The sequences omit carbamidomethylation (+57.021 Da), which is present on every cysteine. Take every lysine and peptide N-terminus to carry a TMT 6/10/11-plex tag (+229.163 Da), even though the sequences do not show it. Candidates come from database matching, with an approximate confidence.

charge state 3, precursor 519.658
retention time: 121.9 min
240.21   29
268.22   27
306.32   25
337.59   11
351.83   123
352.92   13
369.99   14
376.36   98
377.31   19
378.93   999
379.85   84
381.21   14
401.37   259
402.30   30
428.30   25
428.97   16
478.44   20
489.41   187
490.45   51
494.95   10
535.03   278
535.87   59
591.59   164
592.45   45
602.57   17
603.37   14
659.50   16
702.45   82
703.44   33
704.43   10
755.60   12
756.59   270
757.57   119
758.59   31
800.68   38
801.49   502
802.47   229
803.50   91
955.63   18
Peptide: VNCVVPGIIK (prob. 0.99)
Modifications: only the fixed ones | Elemental formula: C65[13C]8H127N15[15N]2O17S | Monoisotopic mass: 1555.9526 Da | Intensity explained: 85% | Backbone bonds with an ion: 5 of 9 | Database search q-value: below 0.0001 | Protein match: Dehydrogenase/reductase SDR family member 2, mitochondrial (DHRS2, Q13268) | Taxon: Homo sapiens | Observed mass: 1555.952 Da
Identified fragments: 376.36 = y1 +K | 489.41 = y2 +I | 756.59 = y5 +PGI | 378.93 = y5^2 | 428.30 = y6^2 +V | 702.45 = b4 | 351.83 = b4^2 | 801.49 = b5 +V | 401.37 = b5^2 | 955.63 = b7 +PG | 535.03 = b8^2 +I | 591.59 = b9^2 +I | 377.31 = y1 iso1 | 490.45 = y2 iso1 | 703.44 = b4 iso1 | 757.57 = y5 iso1 | 802.47 = b5 iso1

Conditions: Origin (species): Homo sapiens. Protease: trypsin. Tandem mass spectra were obtained on Orbitrap Fusion by means of CID fragmentation. Fragments were measured at unit resolution, so match them within 0.5 m/z.